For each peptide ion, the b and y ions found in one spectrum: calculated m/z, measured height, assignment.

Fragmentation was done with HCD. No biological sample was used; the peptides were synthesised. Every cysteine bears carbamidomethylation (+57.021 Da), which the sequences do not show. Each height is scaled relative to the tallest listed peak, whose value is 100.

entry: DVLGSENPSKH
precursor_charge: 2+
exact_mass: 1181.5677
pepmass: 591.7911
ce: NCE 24
mz_array: [484.743,855.396,215.103,156.077,968.480,428.201,328.187,468.257,798.374,534.278,582.299,385.208,711.342,715.326,1027.505]
intensity_array: [100,52,36,24,24,15,12,12,12,9,9,6,6,6,6]
label: ["y9^2","y8","b2","y1","y9","y8^2","b3","y4","y7","y10^2","y5","b4","y6","b7","b10"]

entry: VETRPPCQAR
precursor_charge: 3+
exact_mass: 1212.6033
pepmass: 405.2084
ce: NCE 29
mz_array: [493.253,557.775,728.351,364.679,175.119,229.118,442.730,631.298,484.735,374.215]
intensity_array: [100,86,28,11,7,5,5,4,3,1]
label: ["y8^2","y9^2","y6","y6^2","y1","b2","y7^2","y5","b8^2","y3"]

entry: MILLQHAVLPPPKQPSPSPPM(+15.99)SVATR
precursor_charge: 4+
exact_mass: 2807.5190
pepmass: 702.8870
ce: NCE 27
mz_array: [437.726,895.467,1019.607,777.392,597.314,906.523,846.941,968.048,245.132,855.472,874.445,529.769,453.765,389.200,807.455,1058.530,404.231,798.414,510.307,533.304,876.005,952.009,358.216,558.834,680.340,1242.615,347.204,621.811,736.417,783.963,564.963,737.397,817.777,893.167,961.477,1001.543,175.119,368.712,446.272,584.339,1116.660]
intensity_array: [100,42,34,23,22,22,16,16,13,13,13,10,8,7,7,7,6,6,5,5,5,5,4,4,4,4,3,3,3,3,2,2,2,2,2,2,1,1,1,1,1]
label: ["y8^2","y17^2","b9","y7","y17^3","b8","y16^2","b18^2","b2","y24^3","y8","y10^2","b8^2","y7^2","b7","y10","b7^2","y15^2","b9^2","y5","b16^2","y18^2","b3","b10^2","y6","y12","y3","y12^2","b6","b14^2","y16^3","y21^3","y23^3","y25^3","y9","y19^2","y1","b6^2","y4","b16^3","b10"]

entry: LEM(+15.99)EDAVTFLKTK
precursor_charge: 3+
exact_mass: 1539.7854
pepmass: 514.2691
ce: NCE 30
mz_array: [737.456,636.408,649.837,489.340,705.276,243.134,369.231,376.255,714.358,248.160,634.239,318.708,836.524,907.561,1022.588,576.319,147.113,804.344,511.798,390.169,454.284,1151.631,418.766,519.212]
intensity_array: [100,53,53,37,34,29,27,24,22,19,19,12,12,12,11,10,8,8,7,6,6,6,5,2]
label: ["y6","y5","y11^2","y4","b6","b2","y6^2","y3","y12^2","y2","b5","y5^2","y7","y8","y9","y10^2","y1","b7","y9^2","b3","y8^2","y10","y7^2","b4"]

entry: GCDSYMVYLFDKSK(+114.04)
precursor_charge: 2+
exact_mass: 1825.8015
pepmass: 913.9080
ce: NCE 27
mz_array: [1014.525,738.378,1113.594,1244.634,851.462,591.310,476.283,813.291,714.222,348.188,420.118,261.156,583.182,218.059,333.086,1407.698,976.354,1494.730,1089.438,1609.757,885.397,805.382,1236.506,1566.660]
intensity_array: [100,47,43,39,38,29,18,15,13,12,11,10,10,9,9,9,8,6,5,5,4,2,2,2]
label: ["y7","y5","y8","y9","y6","y4","y3","b7","b6","y2","b4","y1","b5","b2","b3","y10","b8","y11","b9","y12","y13^2","y12^2","b10","b13"]

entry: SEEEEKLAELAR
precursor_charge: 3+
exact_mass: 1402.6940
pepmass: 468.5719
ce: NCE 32
mz_array: [559.320,672.404,217.082,488.283,594.317,359.240,175.119,400.753,800.499,246.156,929.541,465.274,529.796,658.838,346.124,604.210,475.167,845.389,1058.584]
intensity_array: [100,72,48,45,37,34,19,16,16,15,10,8,8,6,5,3,2,2,1]
label: ["y5","y6","b2","y4","y10^2","y3","y1","y7^2","y7","y2","y8","y8^2","y9^2","y11^2","b3","b5","b4","b7","y9"]

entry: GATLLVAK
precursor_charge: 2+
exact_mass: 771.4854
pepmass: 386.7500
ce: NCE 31
mz_array: [430.302,218.150,644.434,543.386,317.218,147.113,129.066,230.114,272.197,322.721]
intensity_array: [100,72,56,55,49,34,31,18,5,2]
label: ["y4","y2","y6","y5","y3","y1","b2","b3","y5^2","y6^2"]

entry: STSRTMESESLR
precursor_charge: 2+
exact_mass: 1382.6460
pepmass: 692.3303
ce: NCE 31
mz_array: [175.119,591.310,375.235,952.440,1009.425,793.351,1209.542,851.393,432.220,1096.458,664.308,720.352,880.383,288.203]
intensity_array: [100,68,54,52,44,39,36,33,26,25,19,19,12,11]
label: ["y1","y5","y3","y8","b9","b7","b11","y7","b4","b10","b6","y6","b8","y2"]

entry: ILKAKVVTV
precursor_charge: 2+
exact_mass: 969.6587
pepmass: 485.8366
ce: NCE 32
mz_array: [219.134,744.498,372.753,616.403,429.295,227.175,427.297,118.086,752.539,857.582,653.471,545.366,426.307,327.239,376.773,554.402,853.587,318.202,355.270,417.271]
intensity_array: [100,79,52,41,40,39,35,24,16,15,13,12,11,8,6,6,5,4,3,2]
label: ["y2","y7","y7^2","y6","y8^2","b2","b8^2","y1","b7","y8","b6","y5","b4","b6^2","b7^2","b5","b8","y3","b3","y4"]

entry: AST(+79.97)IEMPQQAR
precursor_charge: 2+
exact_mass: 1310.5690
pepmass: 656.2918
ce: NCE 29
mz_array: [599.326,859.409,730.366,972.493,340.090,300.167,582.217,175.119,246.156,159.076,374.215,365.687,453.174,502.273,430.208]
intensity_array: [100,91,55,17,13,7,6,5,4,3,3,2,2,2,1]
label: ["y5","y7","y6","y8","b3","y5^2","b5","y1","y2","b2","y3","y6^2","b4","y4","y7^2"]

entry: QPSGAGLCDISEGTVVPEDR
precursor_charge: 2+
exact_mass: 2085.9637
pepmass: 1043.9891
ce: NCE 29
mz_array: [516.241,1088.522,615.310,872.447,1476.663,175.119,290.146,1201.606,1316.633,1001.490,1646.769,714.378,815.426,979.960,498.231,611.315,1861.860]
intensity_array: [100,24,19,16,16,10,10,10,9,7,7,5,5,3,2,2,2]
label: ["y4","y10","y5","y8","y13","y1","y2","y11","y12","y9","y15","y6","y7","y19^2","b6","b7","y18"]

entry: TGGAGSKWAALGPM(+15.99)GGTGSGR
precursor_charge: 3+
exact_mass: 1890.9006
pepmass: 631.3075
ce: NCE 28
mz_array: [418.190,446.701,591.284,887.437,892.394,835.373,1000.521,1057.542,738.320,503.243,534.263,216.098,159.076,816.400,376.194,477.242,803.394,867.423,287.135,369.664,444.222,559.283,745.363,895.934,1005.478,408.704,529.275,538.761,577.801,731.367,774.883,838.912,1076.515,175.119,344.156,431.188,1147.552]
intensity_array: [100,57,50,26,25,20,20,20,15,12,11,10,7,7,6,6,6,6,4,3,3,3,3,3,3,2,2,2,2,2,2,2,2,1,1,1,1]
label: ["y9^2","y10^2","y7","b10","y10","y9","b11","b12","y8","y11^2","y6","b3","b2","b9","y4","y5","y17^2","y19^2","b4","y8^2","b10^2","b7","b8","y20^2","y11","b9^2","b12^2","y12^2","b13^2","y15^2","y16^2","y18^2","y12","y1","b5","b6","y13"]

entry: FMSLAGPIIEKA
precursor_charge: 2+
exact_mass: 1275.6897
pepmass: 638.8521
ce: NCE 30
mz_array: [798.472,727.435,366.148,911.556,218.150,347.193,460.277,670.413,479.232,550.269,817.428,930.512,607.291]
intensity_array: [100,90,74,69,33,28,26,25,19,16,7,5,4]
label: ["y8","y7","b3","y9","y2","y3","y4","y6","b4","b5","b8","b9","b6"]